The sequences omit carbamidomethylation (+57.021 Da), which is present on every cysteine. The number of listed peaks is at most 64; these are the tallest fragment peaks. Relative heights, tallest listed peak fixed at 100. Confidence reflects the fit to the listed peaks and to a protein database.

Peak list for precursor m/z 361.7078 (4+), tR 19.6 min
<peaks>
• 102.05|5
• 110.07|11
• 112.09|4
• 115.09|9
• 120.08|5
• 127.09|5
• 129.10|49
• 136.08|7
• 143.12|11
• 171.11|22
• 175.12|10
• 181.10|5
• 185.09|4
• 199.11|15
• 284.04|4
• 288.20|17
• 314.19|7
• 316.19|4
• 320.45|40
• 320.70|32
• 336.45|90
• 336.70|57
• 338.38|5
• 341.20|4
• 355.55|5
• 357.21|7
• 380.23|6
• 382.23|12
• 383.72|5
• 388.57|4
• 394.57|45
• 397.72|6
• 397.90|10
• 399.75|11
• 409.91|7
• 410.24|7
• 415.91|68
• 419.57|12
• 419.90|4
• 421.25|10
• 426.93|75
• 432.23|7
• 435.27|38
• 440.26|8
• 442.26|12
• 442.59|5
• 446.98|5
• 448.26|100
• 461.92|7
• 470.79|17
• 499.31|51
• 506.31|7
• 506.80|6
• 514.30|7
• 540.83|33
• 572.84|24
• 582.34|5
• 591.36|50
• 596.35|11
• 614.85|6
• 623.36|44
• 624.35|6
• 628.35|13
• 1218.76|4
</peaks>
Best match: TPTM(ox)KAKRPELR (prob. 99%)
Chemical formula: C61H110N20O18S
Precursor error: -0.5 ppm
Cleavages seen: 9 of 11
Organism: Homo sapiens
Observed mass: 1442.802 Da
Fragment matches: 175.12 y1, 288.20 y2, 514.30 y4, 399.75 y6(2+), 435.27 y7(2+), 499.31 y8(2+), 572.84 y9(2+), 382.23 y9(3+), 623.36 y10(2+), 415.91 y10(3+), 448.26 y11(3+), 336.45 y11(4+), 199.11 b2, 540.83 y9-64(2+), 591.36 y10-64(2+), 181.10 b2-18, 171.11 a2, 357.21 precursor-18(4+), 102.05 immonium E, 112.09 immonium R-17, 336.70 y11(4+) M+1

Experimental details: The sample was prepared from Homo sapiens. Dissociation method: HCD.